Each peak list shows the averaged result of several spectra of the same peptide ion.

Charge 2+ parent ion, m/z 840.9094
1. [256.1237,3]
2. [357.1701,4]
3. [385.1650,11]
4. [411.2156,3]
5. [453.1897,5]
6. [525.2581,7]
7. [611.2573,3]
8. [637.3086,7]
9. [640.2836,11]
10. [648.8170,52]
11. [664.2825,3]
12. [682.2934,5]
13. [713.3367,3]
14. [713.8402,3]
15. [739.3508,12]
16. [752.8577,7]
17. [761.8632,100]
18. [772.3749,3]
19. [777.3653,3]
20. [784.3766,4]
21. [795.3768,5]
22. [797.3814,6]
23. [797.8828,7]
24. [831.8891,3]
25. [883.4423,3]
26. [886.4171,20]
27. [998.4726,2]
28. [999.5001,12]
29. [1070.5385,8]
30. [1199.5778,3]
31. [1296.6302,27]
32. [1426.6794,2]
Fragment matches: {"y13^2+": 761.8632, "y11^2+": 648.8170, "y11": 1296.6302, "y7": 886.4171, "y8": 999.5001, "y6": 739.3508, "y5": 640.2836, "b4": 385.1650, "y9": 1070.5385, "y4": 525.2581, "int PEPEAL": 637.3086, "y13-H2O^2+": 752.8577, "y14^2+ isotope": 797.8828, "y14^2+": 797.3814, "b8": 795.3768, "int PEPE": 453.1897, "b7": 682.2934, "a4": 357.1701, "int PEAL": 411.2156, "b3": 256.1237, "y12^2+ isotope": 713.8402, "y10": 1199.5778, "y12^2+": 713.3367, "b7-H2O": 664.2825, "p-H2O^2+": 831.8891, "b8-H2O": 777.3653, "b6": 611.2573}
Peptide matches:
- SAPEPEALFVDSQYK | 99%
Mods: none; Intensity explained: 96%; Bonds covered: 11 of 14

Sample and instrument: Sample from Zea mays. The spectra were recorded with CID fragmentation.